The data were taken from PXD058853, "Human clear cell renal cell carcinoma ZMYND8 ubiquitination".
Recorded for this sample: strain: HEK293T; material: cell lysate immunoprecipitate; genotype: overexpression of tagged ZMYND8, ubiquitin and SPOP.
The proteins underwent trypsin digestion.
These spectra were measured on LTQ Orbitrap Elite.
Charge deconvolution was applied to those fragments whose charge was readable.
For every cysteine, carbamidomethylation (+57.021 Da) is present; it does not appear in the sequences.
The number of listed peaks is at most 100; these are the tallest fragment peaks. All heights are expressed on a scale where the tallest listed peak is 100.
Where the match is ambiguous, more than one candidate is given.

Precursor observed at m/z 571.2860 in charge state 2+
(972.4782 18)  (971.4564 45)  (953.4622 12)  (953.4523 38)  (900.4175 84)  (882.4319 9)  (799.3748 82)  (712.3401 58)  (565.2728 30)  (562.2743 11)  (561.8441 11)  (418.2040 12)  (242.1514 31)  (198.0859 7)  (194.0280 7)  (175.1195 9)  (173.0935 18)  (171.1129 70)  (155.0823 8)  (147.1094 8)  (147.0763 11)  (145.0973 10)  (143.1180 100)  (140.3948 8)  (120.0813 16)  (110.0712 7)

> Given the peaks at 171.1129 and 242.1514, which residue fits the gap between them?
The separation is 71.0385, consistent with alanine (A) at residue mass 71.0371.

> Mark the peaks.
120.0813 -> imm(F), 143.1180 -> a2, 145.0973 -> int. AT-CO, 155.0823 -> int. AT-H2O, 171.1129 -> b2, 173.0935 -> int. AT, 175.1195 -> y1, 242.1514 -> b3, 418.2040 -> y3, 562.2743 -> precursor-H2O++, 565.2728 -> y4, 712.3401 -> y5, 799.3748 -> y6, 900.4175 -> y7, 953.4523 -> y8-H2O, 971.4564 -> y8

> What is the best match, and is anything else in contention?
GLATSFFNER
Probability correct: 0.99

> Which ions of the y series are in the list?
y1, y3, y4, y5, y6, y7 and y8.

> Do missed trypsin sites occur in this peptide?
None.